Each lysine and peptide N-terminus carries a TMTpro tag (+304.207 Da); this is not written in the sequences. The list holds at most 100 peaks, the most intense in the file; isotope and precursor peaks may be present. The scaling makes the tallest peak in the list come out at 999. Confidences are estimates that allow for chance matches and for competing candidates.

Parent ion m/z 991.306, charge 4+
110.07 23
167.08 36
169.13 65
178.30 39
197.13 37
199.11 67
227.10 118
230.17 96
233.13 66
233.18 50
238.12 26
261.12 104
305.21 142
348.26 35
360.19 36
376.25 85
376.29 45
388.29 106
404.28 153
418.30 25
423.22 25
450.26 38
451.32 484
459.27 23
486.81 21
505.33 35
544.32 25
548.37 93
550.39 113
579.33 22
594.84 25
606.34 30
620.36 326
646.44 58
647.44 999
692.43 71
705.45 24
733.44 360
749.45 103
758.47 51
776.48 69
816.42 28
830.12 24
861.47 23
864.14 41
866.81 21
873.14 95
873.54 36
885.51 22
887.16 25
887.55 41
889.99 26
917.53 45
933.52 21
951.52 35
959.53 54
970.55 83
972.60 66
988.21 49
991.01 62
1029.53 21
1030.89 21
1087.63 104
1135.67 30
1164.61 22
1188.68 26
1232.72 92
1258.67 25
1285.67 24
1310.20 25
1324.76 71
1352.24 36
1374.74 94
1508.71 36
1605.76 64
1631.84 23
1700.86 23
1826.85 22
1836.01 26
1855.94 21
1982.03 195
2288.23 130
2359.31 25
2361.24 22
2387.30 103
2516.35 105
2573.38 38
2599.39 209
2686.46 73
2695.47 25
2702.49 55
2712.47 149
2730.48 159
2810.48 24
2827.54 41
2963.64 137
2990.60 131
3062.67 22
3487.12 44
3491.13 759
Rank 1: VTDLPSAVTADQESHKVETLPYVPEPVK (prob. 99%)
Formula: C160[13C]21H292N36[15N]6O55; Theoretical neutral mass: 3961.1870 Da; Explained intensity: 64%; Bond coverage: 23 of 27; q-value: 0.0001; Protein's organism: Mus musculus; Precursor neutral mass: 3961.195 Da
Interpreted peaks: 451.32 [y1], 550.39 [y2], 647.44 [y3], 776.48 [y4], 873.54 [y5], 972.60 [y6], 486.81 [y6 2+], 1135.67 [y7], 1232.72 [y8], 1352.24 [y18 2+], 404.28 [b1], 505.33 [b2], 620.36 [b3], 733.44 [b4], 917.53 [b6], 1087.63 [b8], 1188.68 [b9], 1374.74 [b11], 1631.84 [b13], 1855.94 [b15], 2288.23 [b16], 2387.30 [b17], 2516.35 [b18], 1258.67 [b18 2+], 873.14 [b19 3+], 2730.48 [b20], 2827.54 [b21], 2990.60 [b22], 758.47 [y4-H2O], 2686.46 [y18-NH3], 970.55 [b7-H2O], 1700.86 [b14-H2O], 2599.39 [b19-H2O], 2712.47 [b20-H2O], 376.29 [a1], 705.45 [a4], 2359.31 [a17], 2702.49 [a20], 169.13 [int(VP-CO)], 197.13 [int(VP)], 199.11 [int(PE-CO)], 227.10 [int(PE)], 233.13 [int(PY-CO)], 261.12 [int(PY)], 360.19 [int(PYV)], 423.22 [int(VPEP)], 110.07 [immonium H], 305.21 [tag ion]

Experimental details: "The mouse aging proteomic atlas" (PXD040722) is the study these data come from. The sample originates from Mus musculus. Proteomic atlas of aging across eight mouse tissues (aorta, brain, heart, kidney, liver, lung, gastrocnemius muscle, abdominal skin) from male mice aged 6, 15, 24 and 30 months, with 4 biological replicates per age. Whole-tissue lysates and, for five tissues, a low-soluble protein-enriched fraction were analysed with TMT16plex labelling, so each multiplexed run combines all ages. Sample conditions: strain: C57BL/6J; genotype: wild type; mixed in run: ages 6, 15, 24 and 30 months. Proteolysis was carried out with trypsin. The instrument used was Orbitrap Fusion Lumos.